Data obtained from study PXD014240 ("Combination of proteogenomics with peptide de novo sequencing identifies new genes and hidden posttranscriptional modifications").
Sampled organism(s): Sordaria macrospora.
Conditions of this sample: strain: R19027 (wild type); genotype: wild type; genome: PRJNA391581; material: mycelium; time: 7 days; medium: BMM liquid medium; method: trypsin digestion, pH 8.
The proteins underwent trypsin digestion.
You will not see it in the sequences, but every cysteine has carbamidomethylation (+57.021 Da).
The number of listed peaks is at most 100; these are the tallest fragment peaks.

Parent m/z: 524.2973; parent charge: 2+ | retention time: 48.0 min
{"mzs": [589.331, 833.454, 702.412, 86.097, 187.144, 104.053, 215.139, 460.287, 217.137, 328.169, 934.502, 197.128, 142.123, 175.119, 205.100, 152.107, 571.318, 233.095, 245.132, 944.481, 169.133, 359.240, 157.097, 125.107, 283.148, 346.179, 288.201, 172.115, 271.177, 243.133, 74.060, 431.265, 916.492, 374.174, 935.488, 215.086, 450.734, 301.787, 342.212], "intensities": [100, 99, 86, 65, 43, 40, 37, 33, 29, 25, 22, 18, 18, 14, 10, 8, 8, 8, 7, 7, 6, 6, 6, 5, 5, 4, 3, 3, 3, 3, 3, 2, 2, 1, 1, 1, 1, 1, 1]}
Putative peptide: LTMIETALR
Estimated confidence: 99%
Molecular formula: C45H82N12O14S | Bonds covered: 8 of 8 | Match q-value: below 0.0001 | Species: Sordaria macrospora
Fragment ions: y1 = 175.119; y2 = 288.201; y3 = 359.240; y4 = 460.287; y5 = 589.331; y6 = 702.412; y7 = 833.454; y8 = 934.502; b2 = 215.139; b3 = 346.179; y2-NH3 = 271.177; y3-NH3 = 342.212; y5-H2O = 571.318; y8-H2O = 916.492; b2-H2O = 197.128; b3-H2O = 328.169; a2 = 187.144; internal TM-CO = 205.100; internal TM-H2O = 215.086; internal MI-CO = 217.137; internal TM = 233.095; internal IE = 243.133; internal MI = 245.132; internal MIE = 374.174; Imm-T = 74.060; Imm-L/I = 86.097; Imm-M = 104.053